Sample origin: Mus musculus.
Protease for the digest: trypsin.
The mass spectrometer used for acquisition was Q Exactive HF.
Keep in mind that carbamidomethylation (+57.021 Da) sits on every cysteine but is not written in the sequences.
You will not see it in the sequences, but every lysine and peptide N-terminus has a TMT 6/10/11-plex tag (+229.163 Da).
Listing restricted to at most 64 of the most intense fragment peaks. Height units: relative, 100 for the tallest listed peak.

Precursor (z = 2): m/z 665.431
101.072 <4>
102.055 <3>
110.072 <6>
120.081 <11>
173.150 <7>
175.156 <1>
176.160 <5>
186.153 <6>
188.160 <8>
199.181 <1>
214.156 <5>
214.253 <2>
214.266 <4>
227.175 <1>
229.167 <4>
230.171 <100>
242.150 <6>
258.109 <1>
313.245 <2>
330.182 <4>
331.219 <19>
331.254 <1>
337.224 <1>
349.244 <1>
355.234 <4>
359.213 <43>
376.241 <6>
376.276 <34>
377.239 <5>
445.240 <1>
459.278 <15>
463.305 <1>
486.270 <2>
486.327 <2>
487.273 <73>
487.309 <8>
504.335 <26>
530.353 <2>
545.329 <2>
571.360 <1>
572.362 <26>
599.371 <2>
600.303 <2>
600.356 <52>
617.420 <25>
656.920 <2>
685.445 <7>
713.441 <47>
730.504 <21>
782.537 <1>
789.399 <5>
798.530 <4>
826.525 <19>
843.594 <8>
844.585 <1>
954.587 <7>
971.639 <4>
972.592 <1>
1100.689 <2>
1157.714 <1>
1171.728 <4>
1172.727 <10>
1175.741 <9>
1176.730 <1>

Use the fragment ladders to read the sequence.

The precursor ion (m/z 665.431, charge 2+) has a neutral mass of 1328.847 Da.

Reading from the C-terminal end, the y series starts at water plus a proton (19.018):
y1 376.276: +357.258 = K(+229.16)
y2 504.335: +128.059 = Q
y3 617.420: +113.085 = L/I
y4 730.504: +113.084 = L/I
y5 843.594: +113.090 = L/I
y6 971.639: +128.045 = Q
Mass difference, last y ion to MH+: 358.22 = E with the terminal +229.16

Beginning at a proton (1.007), read the b ions from the N-terminus:
b1 359.213: +358.206 = E with the terminal +229.16
b2 487.273: +128.060 = Q
b3 600.356: +113.083 = L/I
b4 713.441: +113.085 = L/I
b5 826.525: +113.084 = L/I
b6 954.587: +128.062 = Q
Last b -> MH+ - H2O (whole peptide): 357.26 = K(+229.16)

The matched peptide reads EQILLQK and has a calculated mass of 1328.843 Da. The masses do not tell L from I, so that choice is not read from the ladders.

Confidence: very high
Interpreted peaks: y1 376.28, y2 504.34, y3 617.42, y4 730.50, y5 843.59, y6 971.64, y6²⁺ 486.33, b1 359.21, b2 487.27, b3 600.36, b4 713.44, b5 826.53, b6 954.59, y2-NH3 487.31, a1 331.22, a2 459.28, a3 572.36, a4 685.45, a5 798.53, precursor-NH3²⁺ 656.92, internal IL-CO 199.18, internal QI-CO 214.16, internal IL 227.18, internal QI 242.15, internal QIL 355.23, immonium Q 101.07, immonium E 102.06, tag ion 230.17